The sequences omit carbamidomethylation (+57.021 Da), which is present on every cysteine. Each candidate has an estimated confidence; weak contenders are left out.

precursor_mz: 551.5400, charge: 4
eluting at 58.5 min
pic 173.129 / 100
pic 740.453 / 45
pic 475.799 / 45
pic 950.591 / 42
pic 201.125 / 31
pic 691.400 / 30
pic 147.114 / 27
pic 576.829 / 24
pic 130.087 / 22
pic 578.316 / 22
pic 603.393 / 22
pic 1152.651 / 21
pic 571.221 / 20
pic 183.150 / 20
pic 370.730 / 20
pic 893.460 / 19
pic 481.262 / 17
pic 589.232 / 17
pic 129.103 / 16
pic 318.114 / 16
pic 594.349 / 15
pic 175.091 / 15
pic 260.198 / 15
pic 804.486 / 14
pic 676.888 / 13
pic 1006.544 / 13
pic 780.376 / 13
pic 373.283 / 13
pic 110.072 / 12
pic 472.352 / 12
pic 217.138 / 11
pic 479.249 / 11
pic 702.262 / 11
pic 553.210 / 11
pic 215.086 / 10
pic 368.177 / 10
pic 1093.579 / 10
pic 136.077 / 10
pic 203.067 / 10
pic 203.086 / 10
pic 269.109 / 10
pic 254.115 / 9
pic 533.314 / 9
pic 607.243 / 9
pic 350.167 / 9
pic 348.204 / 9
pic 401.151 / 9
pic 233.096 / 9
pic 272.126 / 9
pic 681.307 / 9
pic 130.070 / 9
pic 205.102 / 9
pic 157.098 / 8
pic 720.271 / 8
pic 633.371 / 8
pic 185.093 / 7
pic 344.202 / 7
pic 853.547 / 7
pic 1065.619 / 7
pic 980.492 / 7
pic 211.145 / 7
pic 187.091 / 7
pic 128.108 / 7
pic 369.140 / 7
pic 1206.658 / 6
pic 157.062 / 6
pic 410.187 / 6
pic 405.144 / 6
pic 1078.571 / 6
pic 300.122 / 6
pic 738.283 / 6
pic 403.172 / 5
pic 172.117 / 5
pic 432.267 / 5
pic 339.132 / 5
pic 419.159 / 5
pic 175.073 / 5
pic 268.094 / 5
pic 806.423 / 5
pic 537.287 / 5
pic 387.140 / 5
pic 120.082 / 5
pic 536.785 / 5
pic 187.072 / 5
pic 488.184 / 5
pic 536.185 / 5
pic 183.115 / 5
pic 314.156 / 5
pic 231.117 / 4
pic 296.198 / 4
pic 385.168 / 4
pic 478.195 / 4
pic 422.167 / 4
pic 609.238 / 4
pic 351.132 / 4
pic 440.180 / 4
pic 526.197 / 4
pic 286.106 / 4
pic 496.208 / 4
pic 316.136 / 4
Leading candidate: MADSTTMLSISDPIHMVLIK, probability 90%
Modified residues: none
Chemical formula: C95H163N23O30S3
Theoretical neutral mass: 2202.1098 Da
Mass error: +9.5 ppm
Explained intensity: 49%
Protein: Centrosomal protein of 76 kDa (CEP76, Q8TAP6)
Marked peaks: 147.114 y1 | 260.198 y2 | 373.283 y3 | 472.352 y4 | 603.393 y5 | 740.453 y6 | 370.730 y6²⁺ | 950.591 y8 | 475.799 y8²⁺ | 1065.619 y9 | 533.314 y9²⁺ | 1152.651 y10 | 576.829 y10²⁺ | 633.371 y11²⁺ | 676.888 y12²⁺ | 203.086 b2 | 318.114 b3 | 405.144 b4 | 607.243 b6 | 738.283 b7 | 129.103 y1-H2O | 130.087 y1-NH3 | 387.140 b4-H2O | 488.184 b5-H2O | 589.232 b6-H2O | 720.271 b7-H2O | 175.091 a2 | 300.122 internal SDP | 344.202 internal MVL | 348.204 internal PIH | 368.177 internal HMV | 479.249 internal PIHM | 481.262 internal IHMV | 578.316 internal PIHMV | 691.400 internal PIHMVL | 110.072 H immonium

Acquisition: The sample originates from Homo sapiens. Protease for the digest: trypsin. Precursor fragmentation: HCD.